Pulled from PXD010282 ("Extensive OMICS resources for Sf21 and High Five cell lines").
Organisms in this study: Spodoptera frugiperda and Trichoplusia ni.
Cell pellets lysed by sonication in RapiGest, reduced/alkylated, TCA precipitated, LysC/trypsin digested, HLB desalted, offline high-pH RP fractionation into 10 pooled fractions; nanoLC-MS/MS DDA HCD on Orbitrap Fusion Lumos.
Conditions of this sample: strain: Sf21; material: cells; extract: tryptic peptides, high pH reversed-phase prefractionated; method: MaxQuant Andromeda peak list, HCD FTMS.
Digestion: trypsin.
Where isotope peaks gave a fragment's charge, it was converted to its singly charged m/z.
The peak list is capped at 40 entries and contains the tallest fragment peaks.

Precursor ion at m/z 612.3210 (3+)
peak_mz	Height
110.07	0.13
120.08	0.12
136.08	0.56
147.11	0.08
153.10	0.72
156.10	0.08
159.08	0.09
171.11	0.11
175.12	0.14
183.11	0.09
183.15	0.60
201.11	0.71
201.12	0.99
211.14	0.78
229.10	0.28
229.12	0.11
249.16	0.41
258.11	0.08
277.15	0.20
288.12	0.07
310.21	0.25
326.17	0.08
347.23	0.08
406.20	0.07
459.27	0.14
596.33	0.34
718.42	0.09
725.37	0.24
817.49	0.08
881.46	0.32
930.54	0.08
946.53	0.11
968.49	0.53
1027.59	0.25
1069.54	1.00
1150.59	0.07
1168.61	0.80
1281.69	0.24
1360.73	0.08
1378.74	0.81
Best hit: DIPMPLVTSGVEHGNLR [very high]
Modified residues: none
Elemental formula: C79H131N23O25S
Bonds covered: 12 of 16
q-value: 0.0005
Peak assignments: 110.07 is immonium H | 175.12 is y1 | 183.15 is internal IP-CO | 201.11 is internal PM-CO | 201.12 is a2 | 211.14 is internal IP | 229.10 is internal PM | 229.12 is b2 | 310.21 is internal PLV | 326.17 is b3 | 459.27 is y4 | 596.33 is y5 | 725.37 is y6 | 881.46 is y8 | 968.49 is y9 | 1069.54 is y10 | 1150.59 is y11-H2O | 1168.61 is y11 | 1281.69 is y12 | 1360.73 is y13-H2O | 1378.74 is y13